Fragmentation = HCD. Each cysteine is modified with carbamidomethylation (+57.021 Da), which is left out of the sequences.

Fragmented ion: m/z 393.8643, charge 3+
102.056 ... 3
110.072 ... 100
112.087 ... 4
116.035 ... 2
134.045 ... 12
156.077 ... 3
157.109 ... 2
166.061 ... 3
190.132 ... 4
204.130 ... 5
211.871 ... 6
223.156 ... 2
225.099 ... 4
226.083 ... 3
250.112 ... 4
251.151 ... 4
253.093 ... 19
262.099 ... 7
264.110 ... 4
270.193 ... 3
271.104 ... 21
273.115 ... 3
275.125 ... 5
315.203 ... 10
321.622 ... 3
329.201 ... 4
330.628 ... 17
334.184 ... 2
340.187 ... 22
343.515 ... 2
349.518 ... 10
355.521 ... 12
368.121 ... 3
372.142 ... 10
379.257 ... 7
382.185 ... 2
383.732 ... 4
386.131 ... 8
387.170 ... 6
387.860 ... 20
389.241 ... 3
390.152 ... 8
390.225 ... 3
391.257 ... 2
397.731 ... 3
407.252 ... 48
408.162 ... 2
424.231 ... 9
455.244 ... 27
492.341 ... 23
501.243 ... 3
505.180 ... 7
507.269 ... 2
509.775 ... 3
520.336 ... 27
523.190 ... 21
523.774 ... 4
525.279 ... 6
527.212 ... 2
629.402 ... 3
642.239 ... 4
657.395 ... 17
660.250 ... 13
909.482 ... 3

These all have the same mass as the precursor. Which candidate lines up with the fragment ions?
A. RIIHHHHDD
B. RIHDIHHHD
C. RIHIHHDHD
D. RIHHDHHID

The answer is RIHIHHDHD, option C. Ion types: b and y; matched: 12 for A, 11 for B, 18 for C and 6 for D.

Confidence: firm, 99%
Identified fragments: {"y1": 134.045, "y2": 271.104, "y3": 386.131, "y4": 523.190, "y4++": 262.099, "y5": 660.250, "y5++": 330.628, "y6++": 387.170, "b2": 270.193, "b3": 407.252, "b3++": 204.130, "b4": 520.336, "b5": 657.395, "b5++": 329.201, "b6++": 397.731, "b7": 909.482, "b7++": 455.244, "b8++": 523.774, "y1-H2O": 116.035, "y2-H2O": 253.093, "y3-H2O": 368.121, "y4-H2O": 505.180, "y5-H2O": 642.239, "y5-H2O++": 321.622, "b3-H2O": 389.241, "b3-NH3": 390.225, "a3": 379.257, "a4": 492.341, "a5": 629.402, "precursor-H2O+++": 387.860, "internal-IH-CO": 223.156, "internal-IH": 251.151, "internal-HH": 275.125, "internal-HHD": 390.152, "internal-HHDH": 527.212, "Imm-H": 110.072, "Imm-R-NH3": 112.087}